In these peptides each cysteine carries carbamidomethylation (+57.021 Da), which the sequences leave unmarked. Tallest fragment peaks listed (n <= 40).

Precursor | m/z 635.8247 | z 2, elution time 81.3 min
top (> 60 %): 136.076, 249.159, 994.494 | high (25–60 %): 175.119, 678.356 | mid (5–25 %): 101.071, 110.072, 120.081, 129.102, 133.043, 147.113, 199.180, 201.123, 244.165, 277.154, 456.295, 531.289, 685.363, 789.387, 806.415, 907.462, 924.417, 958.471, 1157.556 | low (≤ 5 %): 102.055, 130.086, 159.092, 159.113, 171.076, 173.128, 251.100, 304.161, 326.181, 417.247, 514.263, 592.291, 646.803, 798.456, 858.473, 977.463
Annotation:
- 175.119: y1
- 304.161: y2
- 417.247: y3
- 531.289: y4
- 678.356: y5
- 806.415: y6
- 907.462: y7
- 994.494: y8
- 1157.556: y9
- 277.154: b2
- 514.263: y4-NH3
- 789.387: y6-NH3
- 977.463: y8-NH3
- 249.159: a2
- 251.100: internal-YS
- 101.071: immonium Q
- 120.081: immonium F
- 136.076: immonium Y
Ranking:
- LYSTQFNLQ(deam)R: 99%
Chemical formula: C57H87N15O18; Monoisotopic mass: 1269.6354 Da; Error: -0.4 ppm; Bond coverage: 9 of 9; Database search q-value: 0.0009; Source protein: Flavin-containing monooxygenase 1 (Fmo1, P50285); Protein positions: 93-102; Protein's organism: Mus musculus; Neutral mass: 1269.635 Da

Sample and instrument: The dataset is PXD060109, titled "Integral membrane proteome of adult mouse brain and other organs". Material from Mus musculus was analysed. Experimental condition: genotype: wild type; material: lung; extract: integral membrane fraction (carbonate-extracted); time: adult. Peptides were produced with trypsin as the protease.